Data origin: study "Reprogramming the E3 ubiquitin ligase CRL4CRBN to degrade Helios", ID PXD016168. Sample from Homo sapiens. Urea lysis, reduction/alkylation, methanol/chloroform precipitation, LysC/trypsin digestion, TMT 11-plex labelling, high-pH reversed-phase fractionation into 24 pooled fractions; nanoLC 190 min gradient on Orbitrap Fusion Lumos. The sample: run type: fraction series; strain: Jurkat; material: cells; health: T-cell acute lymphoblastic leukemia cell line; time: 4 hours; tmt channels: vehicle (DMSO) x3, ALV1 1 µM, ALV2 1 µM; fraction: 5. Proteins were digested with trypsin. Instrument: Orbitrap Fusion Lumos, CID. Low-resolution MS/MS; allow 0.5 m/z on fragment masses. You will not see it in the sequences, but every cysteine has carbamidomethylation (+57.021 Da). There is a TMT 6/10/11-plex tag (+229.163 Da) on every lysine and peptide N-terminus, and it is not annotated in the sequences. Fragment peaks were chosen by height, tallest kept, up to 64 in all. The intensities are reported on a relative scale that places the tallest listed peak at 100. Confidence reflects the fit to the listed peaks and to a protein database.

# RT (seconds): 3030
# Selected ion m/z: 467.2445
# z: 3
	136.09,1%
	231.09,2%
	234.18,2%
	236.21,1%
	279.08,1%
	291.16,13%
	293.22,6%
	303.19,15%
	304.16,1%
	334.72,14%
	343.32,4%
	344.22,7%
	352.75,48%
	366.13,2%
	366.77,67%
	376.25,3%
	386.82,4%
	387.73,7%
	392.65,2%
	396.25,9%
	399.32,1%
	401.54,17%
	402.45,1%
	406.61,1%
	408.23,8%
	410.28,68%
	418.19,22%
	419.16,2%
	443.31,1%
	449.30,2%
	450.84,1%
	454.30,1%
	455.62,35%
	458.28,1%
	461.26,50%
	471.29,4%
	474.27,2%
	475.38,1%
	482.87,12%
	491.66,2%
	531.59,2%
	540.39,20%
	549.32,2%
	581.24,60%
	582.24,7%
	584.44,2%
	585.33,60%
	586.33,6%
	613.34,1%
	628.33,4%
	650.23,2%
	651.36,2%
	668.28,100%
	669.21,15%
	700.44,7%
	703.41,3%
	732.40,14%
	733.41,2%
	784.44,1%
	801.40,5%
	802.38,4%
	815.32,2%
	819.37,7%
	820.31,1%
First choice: LQNFSYDQR (firm, 99%)
PTMs: only the fixed ones
Elemental formula: C59[13C]4H95N16[15N]O19
Calculated monoisotopic mass: 1398.7095 Da
Error: +1.6 ppm
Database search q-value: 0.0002
Protein: RNA-binding protein 12 (RBM12, Q9NTZ6)
Precursor neutral mass: 1398.712 Da
Residues whose order the peaks leave open: Q8-R9
Peaks accounted for: {"y2+": 303.19, "y3+": 418.19, "y4+": 581.24, "y4++": 291.16, "y5+": 668.28, "y5++": 334.72, "y6+": 815.32, "y6++": 408.23, "b1+": 343.32, "b2+": 471.29, "b3+": 585.33, "b4+": 732.40, "b4++": 366.77, "b5+": 819.37, "b5++": 410.28, "b6++": 491.66, "b7++": 549.32, "y5-H2O+": 650.23, "b5-H2O+": 801.40, "b6-H2O++": 482.87, "b7-H2O++": 540.39, "precursor-H2O+++": 461.26, "y3+ isotope": 419.16, "y4+ isotope": 582.24, "b3+ isotope": 586.33, "y5+ isotope": 669.21, "b4+ isotope": 733.41, "b5+ isotope": 820.31}